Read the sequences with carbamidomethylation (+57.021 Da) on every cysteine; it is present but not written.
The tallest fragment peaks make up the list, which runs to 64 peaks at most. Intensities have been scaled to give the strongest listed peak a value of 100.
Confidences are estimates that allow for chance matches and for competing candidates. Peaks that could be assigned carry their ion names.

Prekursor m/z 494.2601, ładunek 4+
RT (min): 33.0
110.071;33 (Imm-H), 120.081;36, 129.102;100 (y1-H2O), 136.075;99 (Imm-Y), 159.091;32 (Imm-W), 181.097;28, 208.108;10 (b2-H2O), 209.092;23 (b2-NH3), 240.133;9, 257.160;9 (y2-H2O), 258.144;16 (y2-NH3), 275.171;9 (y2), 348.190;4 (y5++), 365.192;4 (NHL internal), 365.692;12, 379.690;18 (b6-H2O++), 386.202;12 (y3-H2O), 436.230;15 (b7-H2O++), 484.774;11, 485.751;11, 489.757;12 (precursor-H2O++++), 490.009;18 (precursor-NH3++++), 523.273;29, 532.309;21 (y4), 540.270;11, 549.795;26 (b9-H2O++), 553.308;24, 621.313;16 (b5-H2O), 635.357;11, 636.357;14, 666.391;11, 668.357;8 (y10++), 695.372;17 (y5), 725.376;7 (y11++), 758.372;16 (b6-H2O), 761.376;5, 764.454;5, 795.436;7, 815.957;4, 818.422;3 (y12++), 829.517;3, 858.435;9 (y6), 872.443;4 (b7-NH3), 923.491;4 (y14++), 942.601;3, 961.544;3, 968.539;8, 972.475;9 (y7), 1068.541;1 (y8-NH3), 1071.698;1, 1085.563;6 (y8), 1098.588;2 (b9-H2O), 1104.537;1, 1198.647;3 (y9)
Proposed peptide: QPLWNHLLNYYKEQK
Confidence in the match: secure
Runners-up: none
Formula: C93H136N24O24
Share of listed intensity explained: 70%
Bonds covered: 11 of 14
Source protein: Regulator of nonsense transcripts 1 (UPF1, Q92900)
Protein positions: 893-907
Order taken from the database: P2-L3, K12-E13, Q14-K15

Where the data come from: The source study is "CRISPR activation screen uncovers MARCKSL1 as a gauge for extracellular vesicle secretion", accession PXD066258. The sample analysed here came from Homo sapiens. Enzyme: trypsin. Dissociation method: HCD.